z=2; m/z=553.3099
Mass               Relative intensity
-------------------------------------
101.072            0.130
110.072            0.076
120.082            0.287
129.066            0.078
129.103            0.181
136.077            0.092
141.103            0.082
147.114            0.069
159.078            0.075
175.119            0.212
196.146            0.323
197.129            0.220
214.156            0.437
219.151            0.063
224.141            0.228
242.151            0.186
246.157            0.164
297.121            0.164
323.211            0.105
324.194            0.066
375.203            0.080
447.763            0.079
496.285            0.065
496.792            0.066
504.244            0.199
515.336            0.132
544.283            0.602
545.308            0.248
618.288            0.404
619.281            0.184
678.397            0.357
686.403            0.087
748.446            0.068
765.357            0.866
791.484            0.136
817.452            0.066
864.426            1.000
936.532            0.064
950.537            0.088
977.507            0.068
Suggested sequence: EGQIYAVAVR 0.90
Elemental formula: C49H80N14O15
Share of listed intensity explained: 16%
Backbone bonds with an ion: 4 of 9
Source protein: Aldehyde oxidase and xanthine dehydrogenase, a/b hammerhead domain protein (DEACI_0281, A0A8S0W9Y3)
Neutral mass: 1104.605 Da
Fragment ions: 678.40: y6+ | 175.12: y1+ | 297.12: b3-H2O+ | 791.48: y7+ | 515.34: y5+ | 101.07: imm Q | 136.08: imm Y | 159.08: a2+
Looks chimeric with: QIVFNEEAR (2+), giving 242.15: b2+ | 246.16: y2+ | 504.24: y4+ | 618.29: y5+ | 765.36: y6+ | 864.43: y7+ | 977.51: y8+

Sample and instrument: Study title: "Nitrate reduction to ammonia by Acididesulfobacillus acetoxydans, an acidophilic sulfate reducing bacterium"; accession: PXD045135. Source organism: Acididesulfobacillus acetoxydans. Conditions of this sample: strain: DSM 29876; material: cells; medium: anoxic basal medium with glycerol and yeast extract; time: mid-exponential phase; treatment: nitrate as electron acceptor (20 mM nitrate). Digestion was done with trypsin. The instrument in this experiment was Orbitrap Exploris 480; ions were fragmented by HCD.